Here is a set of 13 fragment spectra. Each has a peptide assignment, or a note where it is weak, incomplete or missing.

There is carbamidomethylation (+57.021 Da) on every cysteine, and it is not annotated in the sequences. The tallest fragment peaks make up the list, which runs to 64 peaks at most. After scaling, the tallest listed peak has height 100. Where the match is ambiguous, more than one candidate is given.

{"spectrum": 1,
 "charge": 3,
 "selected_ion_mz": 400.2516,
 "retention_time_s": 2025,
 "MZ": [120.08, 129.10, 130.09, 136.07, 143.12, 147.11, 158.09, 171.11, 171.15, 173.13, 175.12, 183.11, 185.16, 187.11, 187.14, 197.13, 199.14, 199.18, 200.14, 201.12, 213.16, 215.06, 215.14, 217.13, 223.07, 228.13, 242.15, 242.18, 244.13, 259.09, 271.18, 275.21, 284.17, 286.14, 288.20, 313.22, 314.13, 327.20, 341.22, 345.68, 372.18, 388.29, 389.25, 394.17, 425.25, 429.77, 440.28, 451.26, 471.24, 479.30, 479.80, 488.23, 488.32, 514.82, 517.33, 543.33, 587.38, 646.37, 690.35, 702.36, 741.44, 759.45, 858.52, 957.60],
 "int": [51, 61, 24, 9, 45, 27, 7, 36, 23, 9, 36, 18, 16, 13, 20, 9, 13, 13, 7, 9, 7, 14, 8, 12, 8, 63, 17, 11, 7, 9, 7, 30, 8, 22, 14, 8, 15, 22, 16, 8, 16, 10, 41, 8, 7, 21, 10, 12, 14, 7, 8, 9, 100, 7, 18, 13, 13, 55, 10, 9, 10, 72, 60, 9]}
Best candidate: LGAVVIEEIKK
Conf.: 99%
Mods: none
Precursor error: -0.3 ppm
Explained intensity: 53%
Cleavages seen: 10 of 10
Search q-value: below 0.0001
Annotated peaks:
129.10: y1-H2O
130.09: y1-NH3
143.12: a2
147.11: y1
171.11: b2
228.13: internal GAV
242.15: b3
275.21: y2
313.22: a4
327.20: internal GAVV
341.22: b4
372.18: internal IEE
388.29: y3
429.77: y7++
440.28: b5
471.24: internal VIEE
479.30: y8++
479.80: y8++ isotope
514.82: y9++
517.33: y4
543.33: y10++
646.37: y5
741.44: y6-H2O
759.45: y6
858.52: y7
957.60: y8

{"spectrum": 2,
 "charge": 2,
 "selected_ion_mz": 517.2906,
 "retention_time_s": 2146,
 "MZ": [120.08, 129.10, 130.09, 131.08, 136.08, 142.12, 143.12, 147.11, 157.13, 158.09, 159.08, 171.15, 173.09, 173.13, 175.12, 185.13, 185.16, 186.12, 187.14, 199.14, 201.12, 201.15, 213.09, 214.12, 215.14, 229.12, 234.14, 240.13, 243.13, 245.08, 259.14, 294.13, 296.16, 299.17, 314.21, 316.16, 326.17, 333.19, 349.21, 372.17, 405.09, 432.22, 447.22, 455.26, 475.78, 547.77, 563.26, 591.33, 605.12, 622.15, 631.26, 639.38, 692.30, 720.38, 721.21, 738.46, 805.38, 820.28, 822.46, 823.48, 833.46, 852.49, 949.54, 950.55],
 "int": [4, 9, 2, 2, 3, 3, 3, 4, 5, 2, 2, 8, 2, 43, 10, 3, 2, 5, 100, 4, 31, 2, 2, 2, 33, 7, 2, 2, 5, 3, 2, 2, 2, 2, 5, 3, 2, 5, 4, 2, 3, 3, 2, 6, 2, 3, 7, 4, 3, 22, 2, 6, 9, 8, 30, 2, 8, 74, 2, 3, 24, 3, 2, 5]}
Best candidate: TVLEELTTK
Conf.: 99%
Mods: none
Precursor error: -3.5 ppm
Explained intensity: 24%
Cleavages seen: 5 of 8
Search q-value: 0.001
Annotated peaks:
129.10: y1-H2O
130.09: y1-NH3
147.11: y1
173.13: a2
201.12: b2
314.21: b3
349.21: y3
372.17: internal LEE
591.33: y5
720.38: y6
833.46: y7

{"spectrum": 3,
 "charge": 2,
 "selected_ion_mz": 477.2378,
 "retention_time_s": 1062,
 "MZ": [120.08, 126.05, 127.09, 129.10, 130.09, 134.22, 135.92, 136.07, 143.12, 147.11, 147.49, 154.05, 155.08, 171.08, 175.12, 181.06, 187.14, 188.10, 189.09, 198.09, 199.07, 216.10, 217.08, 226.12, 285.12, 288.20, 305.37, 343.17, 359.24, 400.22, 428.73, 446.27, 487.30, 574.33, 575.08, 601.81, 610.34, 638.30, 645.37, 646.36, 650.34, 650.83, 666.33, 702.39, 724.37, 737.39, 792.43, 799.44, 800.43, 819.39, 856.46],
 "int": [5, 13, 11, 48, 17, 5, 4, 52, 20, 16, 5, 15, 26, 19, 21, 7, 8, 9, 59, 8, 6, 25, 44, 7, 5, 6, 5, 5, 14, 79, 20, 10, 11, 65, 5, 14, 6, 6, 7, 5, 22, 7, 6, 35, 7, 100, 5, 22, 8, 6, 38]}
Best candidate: SEYSQALR
Conf.: 99%
Mods: none
Precursor error: -0.4 ppm
Explained intensity: 39%
Cleavages seen: 6 of 7
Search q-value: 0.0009
Annotated peaks:
136.07: immonium Y
175.12: y1
189.09: a2
199.07: b2-H2O
217.08: b2
288.20: y2
359.24: y3
487.30: y4
574.33: y5
737.39: y6

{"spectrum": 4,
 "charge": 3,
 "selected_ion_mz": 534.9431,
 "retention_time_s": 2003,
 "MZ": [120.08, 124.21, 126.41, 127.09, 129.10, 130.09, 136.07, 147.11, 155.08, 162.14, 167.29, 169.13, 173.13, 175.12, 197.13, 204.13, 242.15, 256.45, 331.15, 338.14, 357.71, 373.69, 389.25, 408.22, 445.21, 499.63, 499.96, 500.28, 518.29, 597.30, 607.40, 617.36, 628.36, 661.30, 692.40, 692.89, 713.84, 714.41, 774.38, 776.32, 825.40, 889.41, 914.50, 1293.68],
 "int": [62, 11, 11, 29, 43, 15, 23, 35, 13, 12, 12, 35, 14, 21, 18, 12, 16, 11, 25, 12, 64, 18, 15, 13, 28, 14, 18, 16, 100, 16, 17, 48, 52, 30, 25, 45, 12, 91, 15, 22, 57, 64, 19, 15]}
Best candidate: LM[+15.9949]REDLDPVETIR
Conf.: 99%
Mods: oxidation on M2
Precursor error: -0.5 ppm
Explained intensity: 49%
Cleavages seen: 7 of 12
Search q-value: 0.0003
Annotated peaks:
175.12: y1
197.13: b2-CH4SO
331.15: b5++
357.71: y6++
389.25: y3
445.21: b7++
500.28: y4-H2O
518.29: y4
597.30: b5-CH4SO
617.36: y5
661.30: b5
714.41: y6
774.38: b6
825.40: b7-CH4SO
889.41: b7

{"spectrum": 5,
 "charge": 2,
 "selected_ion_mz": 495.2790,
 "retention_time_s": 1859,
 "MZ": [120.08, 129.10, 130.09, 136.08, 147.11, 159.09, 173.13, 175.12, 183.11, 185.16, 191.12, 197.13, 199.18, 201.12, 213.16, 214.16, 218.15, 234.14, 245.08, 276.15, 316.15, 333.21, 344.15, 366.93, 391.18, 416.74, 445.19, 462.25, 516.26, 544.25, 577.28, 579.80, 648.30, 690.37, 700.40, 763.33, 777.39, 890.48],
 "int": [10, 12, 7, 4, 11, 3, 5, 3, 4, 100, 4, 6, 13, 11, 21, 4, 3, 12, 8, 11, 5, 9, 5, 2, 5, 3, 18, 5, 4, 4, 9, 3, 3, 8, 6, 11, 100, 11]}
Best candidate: VISLDEVSK
Conf.: 99%
Mods: none
Precursor error: -0.6 ppm
Explained intensity: 78%
Cleavages seen: 8 of 8
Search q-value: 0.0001
Annotated peaks:
129.10: y1-H2O
130.09: y1-NH3
147.11: y1
173.13: internal IS-CO
183.11: internal IS-H2O
185.16: a2
201.12: internal IS
213.16: b2
234.14: y2
245.08: internal DE
316.15: internal SLD
333.21: y3
344.15: internal DEV
445.19: internal SLDE
462.25: y4
577.28: y5
690.37: y6
777.39: y7
890.48: y8

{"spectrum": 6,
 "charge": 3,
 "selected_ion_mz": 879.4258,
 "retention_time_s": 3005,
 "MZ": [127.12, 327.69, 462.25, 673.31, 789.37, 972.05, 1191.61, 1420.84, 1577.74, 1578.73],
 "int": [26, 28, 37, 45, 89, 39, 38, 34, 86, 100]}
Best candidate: DDKGTGVVTSVPSDSPDDFAALSDLK
Conf.: 60%
Annotated peaks:
462.25: y4
673.31: b7
789.37: y15++
1577.74: y15

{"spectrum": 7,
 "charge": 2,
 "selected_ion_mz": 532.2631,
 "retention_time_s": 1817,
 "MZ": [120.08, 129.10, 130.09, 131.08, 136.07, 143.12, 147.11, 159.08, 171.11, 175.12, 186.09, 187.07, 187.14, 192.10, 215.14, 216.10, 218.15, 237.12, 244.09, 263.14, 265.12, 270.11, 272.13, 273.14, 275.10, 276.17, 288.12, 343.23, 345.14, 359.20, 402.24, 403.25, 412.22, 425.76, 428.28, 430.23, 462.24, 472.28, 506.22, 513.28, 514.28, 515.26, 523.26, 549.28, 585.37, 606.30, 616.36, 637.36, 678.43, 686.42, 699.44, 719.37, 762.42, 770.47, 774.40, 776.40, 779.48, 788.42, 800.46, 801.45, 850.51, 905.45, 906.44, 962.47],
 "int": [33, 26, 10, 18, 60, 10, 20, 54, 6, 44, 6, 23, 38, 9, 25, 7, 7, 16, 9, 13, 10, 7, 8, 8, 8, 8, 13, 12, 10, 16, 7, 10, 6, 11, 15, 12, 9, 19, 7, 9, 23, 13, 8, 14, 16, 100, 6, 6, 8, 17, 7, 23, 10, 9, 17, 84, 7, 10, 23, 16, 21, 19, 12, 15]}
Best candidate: TGEGLGSWTR
Conf.: 99%
Mods: none
Precursor error: +2.1 ppm
Explained intensity: 39%
Cleavages seen: 9 of 9
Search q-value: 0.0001
Annotated peaks:
131.08: a2
159.08: b2
175.12: y1
244.09: internal GEG
270.11: b3-H2O
276.17: y2
288.12: b3
345.14: b4
462.24: y3
523.26: prec-H2O++
549.28: y4
606.30: y5
719.37: y6
776.40: y7
905.45: y8
962.47: y9

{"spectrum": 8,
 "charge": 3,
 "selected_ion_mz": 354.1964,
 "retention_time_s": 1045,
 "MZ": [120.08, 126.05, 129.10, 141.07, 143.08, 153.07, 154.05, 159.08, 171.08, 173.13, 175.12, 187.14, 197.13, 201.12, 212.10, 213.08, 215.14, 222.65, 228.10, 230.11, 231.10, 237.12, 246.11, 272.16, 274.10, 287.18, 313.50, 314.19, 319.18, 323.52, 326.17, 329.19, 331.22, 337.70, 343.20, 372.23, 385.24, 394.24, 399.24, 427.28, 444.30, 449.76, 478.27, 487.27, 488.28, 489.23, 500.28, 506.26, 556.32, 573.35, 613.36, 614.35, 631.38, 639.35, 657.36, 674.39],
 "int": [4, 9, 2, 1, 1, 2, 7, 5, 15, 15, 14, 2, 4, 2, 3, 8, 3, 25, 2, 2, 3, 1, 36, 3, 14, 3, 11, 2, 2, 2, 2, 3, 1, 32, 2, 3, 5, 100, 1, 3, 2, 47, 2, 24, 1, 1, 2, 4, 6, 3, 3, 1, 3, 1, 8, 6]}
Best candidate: KTEEEIRR
Conf.: 90%
Mods: none
Precursor error: +0.1 ppm
Explained intensity: 12%
Cleavages seen: 4 of 7
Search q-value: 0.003
Annotated peaks:
175.12: y1
222.65: y3++
287.18: y4++
314.19: y2-NH3
331.22: y2
427.28: y3-NH3
444.30: y3
556.32: y4-NH3
573.35: y4

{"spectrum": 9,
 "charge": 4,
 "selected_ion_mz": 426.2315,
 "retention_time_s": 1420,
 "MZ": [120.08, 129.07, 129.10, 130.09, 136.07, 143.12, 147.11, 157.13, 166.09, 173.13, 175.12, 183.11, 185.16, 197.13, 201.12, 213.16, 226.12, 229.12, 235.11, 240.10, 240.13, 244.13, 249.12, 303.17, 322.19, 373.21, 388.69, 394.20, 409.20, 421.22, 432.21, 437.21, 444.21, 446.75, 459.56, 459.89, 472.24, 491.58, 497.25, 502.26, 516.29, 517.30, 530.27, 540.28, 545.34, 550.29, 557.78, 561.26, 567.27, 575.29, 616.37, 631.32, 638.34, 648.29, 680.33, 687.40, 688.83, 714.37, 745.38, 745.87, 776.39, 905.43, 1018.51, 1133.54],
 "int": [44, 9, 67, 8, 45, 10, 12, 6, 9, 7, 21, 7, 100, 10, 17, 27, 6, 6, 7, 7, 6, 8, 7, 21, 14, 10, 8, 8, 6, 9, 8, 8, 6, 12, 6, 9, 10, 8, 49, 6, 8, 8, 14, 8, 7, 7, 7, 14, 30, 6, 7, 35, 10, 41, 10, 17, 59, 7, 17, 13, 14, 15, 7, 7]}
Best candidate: LVLDKDLEKSEEQR
Conf.: 99%
Mods: none
Precursor error: +1.4 ppm
Explained intensity: 54%
Cleavages seen: 12 of 13
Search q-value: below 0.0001
Annotated peaks:
175.12: y1
185.16: a2
201.12: internal LD-CO
213.16: b2
229.12: internal LD
244.13: internal DK
303.17: y2
388.69: y6++
421.22: y10+++
444.21: y7-H2O++
459.56: y11+++
459.89: y11+++ isotope
472.24: internal LDKD
497.25: y12+++
530.27: y13+++
561.26: y4
567.27: y9++
631.32: y10++
648.29: y5
688.83: y11++
745.38: y12++
776.39: y6
905.43: y7
1018.51: y8
1133.54: y9

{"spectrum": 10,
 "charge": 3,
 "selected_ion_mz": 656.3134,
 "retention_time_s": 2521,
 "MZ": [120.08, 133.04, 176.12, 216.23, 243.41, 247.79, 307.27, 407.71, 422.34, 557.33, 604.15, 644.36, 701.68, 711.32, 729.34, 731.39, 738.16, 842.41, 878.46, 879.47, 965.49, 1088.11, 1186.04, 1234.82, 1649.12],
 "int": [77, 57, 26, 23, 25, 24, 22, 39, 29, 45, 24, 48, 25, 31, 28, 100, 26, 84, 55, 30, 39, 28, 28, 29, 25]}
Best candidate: GTQAHSFICSFSSPAELK
Conf.: 90%
Mods: only the fixed ones
Precursor error: -3.6 ppm
Explained intensity: 58%
Cleavages seen: 7 of 17
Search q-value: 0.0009
Annotated peaks:
120.08: immonium F
133.04: immonium C(cam)
557.33: y5
644.36: y6
711.32: b7-H2O
729.34: b7
731.39: y7
842.41: b8
878.46: y8
965.49: y9

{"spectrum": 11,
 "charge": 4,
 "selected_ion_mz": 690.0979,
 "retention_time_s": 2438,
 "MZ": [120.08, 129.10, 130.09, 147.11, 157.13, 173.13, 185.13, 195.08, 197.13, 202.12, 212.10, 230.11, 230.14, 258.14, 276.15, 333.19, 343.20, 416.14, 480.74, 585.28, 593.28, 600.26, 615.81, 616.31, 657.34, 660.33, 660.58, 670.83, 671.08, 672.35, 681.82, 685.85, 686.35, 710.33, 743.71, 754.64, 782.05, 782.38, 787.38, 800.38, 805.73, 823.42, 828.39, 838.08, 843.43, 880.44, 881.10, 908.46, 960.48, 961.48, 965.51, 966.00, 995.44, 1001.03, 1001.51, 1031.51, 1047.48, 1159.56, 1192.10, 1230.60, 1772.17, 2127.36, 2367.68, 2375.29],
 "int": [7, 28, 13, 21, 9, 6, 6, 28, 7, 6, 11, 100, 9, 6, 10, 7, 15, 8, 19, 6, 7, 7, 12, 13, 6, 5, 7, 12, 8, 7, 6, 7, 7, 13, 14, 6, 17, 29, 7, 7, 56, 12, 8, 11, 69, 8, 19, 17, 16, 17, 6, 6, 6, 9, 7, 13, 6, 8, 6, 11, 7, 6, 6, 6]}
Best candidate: TQLADNDAIKNETIAQAHIESFAEK
Conf.: 99%
Mods: none
Precursor error: +0.3 ppm
Explained intensity: 70%
Cleavages seen: 15 of 24
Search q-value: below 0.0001
Annotated peaks:
120.08: immonium F
129.10: y1-H2O
130.09: y1-NH3
147.11: y1
157.13: internal LA-CO
185.13: internal LA
202.12: a2
212.10: b2-H2O
230.11: b2
258.14: y2-H2O
276.15: y2
343.20: b3
416.14: internal ADND
480.74: y8++
615.81: y11++
616.31: y11++ isotope
672.35: y12++
685.85: prec-NH3++++
710.33: y6
743.71: y20+++
782.05: y21+++
782.38: y21+++ isotope
787.38: y14++
805.73: y22+++
823.42: y7
843.43: y23+++
908.46: y16++
960.48: y8
961.48: y8 isotope
1031.51: y9
1159.56: y10
1230.60: y11

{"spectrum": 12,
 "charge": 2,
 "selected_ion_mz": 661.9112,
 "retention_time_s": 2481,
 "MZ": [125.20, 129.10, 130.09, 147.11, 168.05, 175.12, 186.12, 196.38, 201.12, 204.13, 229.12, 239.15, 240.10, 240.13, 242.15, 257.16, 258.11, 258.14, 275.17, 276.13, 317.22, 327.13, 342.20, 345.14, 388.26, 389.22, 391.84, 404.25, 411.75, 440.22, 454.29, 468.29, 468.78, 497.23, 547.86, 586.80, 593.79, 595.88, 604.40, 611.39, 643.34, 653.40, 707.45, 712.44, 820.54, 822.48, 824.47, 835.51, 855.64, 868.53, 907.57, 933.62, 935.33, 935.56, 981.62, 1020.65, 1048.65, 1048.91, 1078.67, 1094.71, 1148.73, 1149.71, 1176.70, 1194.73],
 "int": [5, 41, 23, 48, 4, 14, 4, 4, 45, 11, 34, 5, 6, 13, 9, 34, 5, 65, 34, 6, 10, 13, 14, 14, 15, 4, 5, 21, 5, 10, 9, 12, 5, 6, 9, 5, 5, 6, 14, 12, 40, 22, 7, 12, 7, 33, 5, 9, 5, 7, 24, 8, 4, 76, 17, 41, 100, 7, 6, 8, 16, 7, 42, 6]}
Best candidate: DLLIRPNIIQK
Conf.: 99%
Mods: none
Precursor error: -0.2 ppm
Explained intensity: 72%
Cleavages seen: 9 of 10
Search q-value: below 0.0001
Annotated peaks:
129.10: y1-H2O
130.09: y1-NH3
147.11: y1
201.12: a2
229.12: b2
242.15: internal IQ
257.16: y2-H2O
258.14: y2-NH3
275.17: y2
342.20: b3
388.26: y3
411.75: b7++
468.29: b8++
547.86: y9++
595.88: y10-NH3++
604.40: y10++
611.39: b5
653.40: prec-NH3++
712.44: y6
822.48: b7
868.53: y7
907.57: a8
935.56: b8
981.62: y8
1020.65: a9
1048.65: b9
1094.71: y9
1176.70: b10

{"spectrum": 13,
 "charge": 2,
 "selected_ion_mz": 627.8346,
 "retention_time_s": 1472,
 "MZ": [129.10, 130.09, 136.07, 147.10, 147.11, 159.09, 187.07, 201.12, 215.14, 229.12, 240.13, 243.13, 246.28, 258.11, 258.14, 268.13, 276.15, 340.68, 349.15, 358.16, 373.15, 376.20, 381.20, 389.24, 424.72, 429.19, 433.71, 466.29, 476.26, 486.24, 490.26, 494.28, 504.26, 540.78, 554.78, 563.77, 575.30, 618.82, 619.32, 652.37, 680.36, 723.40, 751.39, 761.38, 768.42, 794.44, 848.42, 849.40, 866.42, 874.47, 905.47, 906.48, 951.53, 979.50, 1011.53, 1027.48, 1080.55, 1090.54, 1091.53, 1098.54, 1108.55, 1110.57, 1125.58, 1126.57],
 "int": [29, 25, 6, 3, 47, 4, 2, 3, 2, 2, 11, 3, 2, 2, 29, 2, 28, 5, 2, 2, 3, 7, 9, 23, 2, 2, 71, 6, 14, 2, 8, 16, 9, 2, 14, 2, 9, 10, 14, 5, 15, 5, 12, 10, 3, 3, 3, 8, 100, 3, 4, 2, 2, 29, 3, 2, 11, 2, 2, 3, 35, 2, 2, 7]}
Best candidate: RSHLWADIEK
Conf.: 99%
Mods: none
Precursor error: +2.4 ppm
Explained intensity: 89%
Cleavages seen: 9 of 9
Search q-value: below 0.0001
Annotated peaks:
129.10: y1-H2O
130.09: y1-NH3
147.11: y1
159.09: immonium W
187.07: internal AD
201.12: internal DI-CO
215.14: internal IE-CO
229.12: internal DI
243.13: internal IE
258.14: y2-H2O
276.15: y2
340.68: b5++
358.16: internal DIE
373.15: internal WAD
376.20: b6++
381.20: b3
389.24: y3
429.19: internal ADIE
433.71: b7++
466.29: a4
490.26: b8++
494.28: b4
504.26: y4
540.78: y9-H2O++
554.78: b9++
575.30: y5
618.82: prec-H2O++
619.32: prec-NH3++
652.37: a5
680.36: b5
723.40: a6
751.39: b6
761.38: y6
849.40: b7-NH3
866.42: b7
874.47: y7
979.50: b8
1011.53: y8
1080.55: y9-H2O
1090.54: b9-H2O
1091.53: b9-NH3
1098.54: y9
1108.55: b9

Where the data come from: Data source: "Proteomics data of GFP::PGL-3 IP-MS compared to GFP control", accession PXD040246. The sample comes from Caenorhabditis elegans. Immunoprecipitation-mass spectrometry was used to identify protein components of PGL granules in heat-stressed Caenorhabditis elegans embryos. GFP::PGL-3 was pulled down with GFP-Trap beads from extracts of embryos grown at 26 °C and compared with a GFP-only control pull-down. Conditions of this sample: material: embryos; treatment: heat stress (26 °C); extract: GFP-Trap immunoprecipitation. enzyme=trypsin. MS2 spectra: HCD, acquired on Orbitrap Exploris 480.